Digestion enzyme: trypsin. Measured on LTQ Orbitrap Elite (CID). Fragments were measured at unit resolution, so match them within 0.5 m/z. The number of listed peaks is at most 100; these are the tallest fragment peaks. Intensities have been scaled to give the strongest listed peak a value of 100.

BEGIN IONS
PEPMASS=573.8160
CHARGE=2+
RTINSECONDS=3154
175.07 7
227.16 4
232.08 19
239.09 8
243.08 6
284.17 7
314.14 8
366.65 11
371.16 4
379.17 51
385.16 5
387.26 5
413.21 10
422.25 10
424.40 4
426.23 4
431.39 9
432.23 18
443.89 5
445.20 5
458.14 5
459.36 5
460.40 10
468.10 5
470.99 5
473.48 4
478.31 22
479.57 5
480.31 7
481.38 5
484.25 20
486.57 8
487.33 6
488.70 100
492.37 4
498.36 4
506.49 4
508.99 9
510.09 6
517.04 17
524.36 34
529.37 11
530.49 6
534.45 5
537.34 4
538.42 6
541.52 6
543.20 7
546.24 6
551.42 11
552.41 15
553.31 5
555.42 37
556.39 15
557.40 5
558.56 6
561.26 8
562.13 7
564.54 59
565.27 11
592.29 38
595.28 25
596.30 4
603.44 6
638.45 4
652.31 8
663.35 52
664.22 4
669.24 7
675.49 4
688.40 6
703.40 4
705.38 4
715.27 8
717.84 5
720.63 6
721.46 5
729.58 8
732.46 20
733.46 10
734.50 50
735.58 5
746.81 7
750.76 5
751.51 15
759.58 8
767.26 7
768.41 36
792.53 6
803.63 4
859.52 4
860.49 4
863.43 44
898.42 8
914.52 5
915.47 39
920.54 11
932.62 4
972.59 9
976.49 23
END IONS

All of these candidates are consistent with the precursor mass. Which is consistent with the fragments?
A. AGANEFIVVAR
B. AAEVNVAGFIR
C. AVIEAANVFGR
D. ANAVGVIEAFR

Which one? C, AVIEAANVFGR. A count of matched b and y ions gives 8 for A, 6 for B, 20 for C and 6 for D.

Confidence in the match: near certain, 99%
Fragment annotation:
* 175.07 = y1
* 232.08 = y2
* 284.17 = b3
* 379.17 = y3
* 413.21 = b4
* 432.23 = y8^2+
* 478.31 = y4
* 484.25 = b5
* 488.70 = y9^2+
* 529.37 = y10-H2O^2+
* 537.34 = b6-H2O
* 555.42 = b6
* 556.39 = b6 13C
* 564.54 = parent-H2O^2+
* 592.29 = y5
* 652.31 = b7-NH3
* 663.35 = y6
* 664.22 = y6 13C
* 669.24 = b7
* 734.50 = y7
* 735.58 = y7 13C
* 768.41 = b8
* 863.43 = y8
* 898.42 = b9-NH3
* 915.47 = b9
* 972.59 = b10
* 976.49 = y9